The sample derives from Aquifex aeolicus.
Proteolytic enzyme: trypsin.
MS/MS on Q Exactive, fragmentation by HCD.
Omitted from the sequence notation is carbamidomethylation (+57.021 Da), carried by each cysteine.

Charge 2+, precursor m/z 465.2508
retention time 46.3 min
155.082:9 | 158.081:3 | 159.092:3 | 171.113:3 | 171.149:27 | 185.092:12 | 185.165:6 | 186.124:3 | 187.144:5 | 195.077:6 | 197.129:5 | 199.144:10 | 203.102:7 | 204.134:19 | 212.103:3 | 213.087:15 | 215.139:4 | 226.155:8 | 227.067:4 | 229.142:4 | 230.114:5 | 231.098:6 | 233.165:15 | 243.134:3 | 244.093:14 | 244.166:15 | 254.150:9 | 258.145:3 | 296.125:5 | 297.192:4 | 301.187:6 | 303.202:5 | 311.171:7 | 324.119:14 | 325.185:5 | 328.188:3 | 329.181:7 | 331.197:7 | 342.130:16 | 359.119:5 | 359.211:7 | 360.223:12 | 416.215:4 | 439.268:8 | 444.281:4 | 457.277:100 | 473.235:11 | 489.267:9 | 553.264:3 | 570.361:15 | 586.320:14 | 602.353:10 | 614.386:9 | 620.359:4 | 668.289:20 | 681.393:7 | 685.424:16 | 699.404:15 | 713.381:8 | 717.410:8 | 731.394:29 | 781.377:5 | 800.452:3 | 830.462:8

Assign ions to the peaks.
204.134	y2 +GK
303.202	y3 +V
360.223	y4 +G
457.277	y5 +P
229.142	y5++
570.361	y6 +L
699.404	y7 +E
800.452	y8 +T
231.098	b2 +ET
186.124	y2-H2O
681.393	y7-H2O
213.087	b2-H2O
342.130	b3-H2O
203.102	a2
254.150	internal PGV
311.171	internal PGVG

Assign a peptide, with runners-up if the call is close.
ETELPGVGK
Confidence in the match: confident
Apparently also in the isolation window: DQAGILSPK (2+), giving b2 244.093, y2 244.166, y3 331.197, y4 444.281, y6 614.386, y7 685.424